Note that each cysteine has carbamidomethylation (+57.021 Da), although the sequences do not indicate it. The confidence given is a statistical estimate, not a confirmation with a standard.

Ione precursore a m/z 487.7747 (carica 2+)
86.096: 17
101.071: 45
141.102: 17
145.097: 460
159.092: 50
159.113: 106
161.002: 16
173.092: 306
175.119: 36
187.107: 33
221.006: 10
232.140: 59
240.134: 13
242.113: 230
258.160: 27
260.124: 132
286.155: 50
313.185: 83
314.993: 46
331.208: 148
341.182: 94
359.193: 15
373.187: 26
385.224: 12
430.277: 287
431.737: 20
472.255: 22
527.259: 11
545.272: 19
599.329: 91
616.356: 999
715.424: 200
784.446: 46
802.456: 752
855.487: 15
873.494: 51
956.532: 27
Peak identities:
| m/z | ion |
|---|---|
| 616.356 | y5 |
| 802.456 | y7 |
| 145.097 | a2 |
| 173.092 | b2 |
| 430.277 | y4 |
| 242.113 | b3-18 |
| 715.424 | y6 |
| 331.208 | y3 |
| 260.124 | b3 |
| 159.113 | internal-SV-28 |
| 341.182 | b4-18 |
| 599.329 | y5-17 |
| 232.140 | y2 |
| 873.494 | y8 |
| 286.155 | internal-VW |
| 159.092 | W immonium |
| 784.446 | y7-18 |
| 175.119 | y1 |
| 187.107 | internal-SV |
| 258.160 | internal-VW-28 |
| 373.187 | internal-SVW |
| 472.255 | internal-SVWV |
| 545.272 | b5 |
| 855.487 | y8-18 |
| 359.193 | b4 |
| 385.224 | internal-VWV |
| 527.259 | b5-18 |
Putative peptide: TASVWVVGR - 99%
Elemental formula: C44H71N13O12
Intensity explained: 94%
Source protein: Flagellar filament outer layer protein FlaA, putative (TDE_1409, Q73MU8)
Residues: 131-139
Taxon: Treponema denticola
Neutral mass: 973.535 Da
Residues whose order the peaks leave open: none

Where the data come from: Digestion protease: trypsin. MS instrument: LTQ Orbitrap. The software merged each recognised isotope cluster into one peak at charge 1.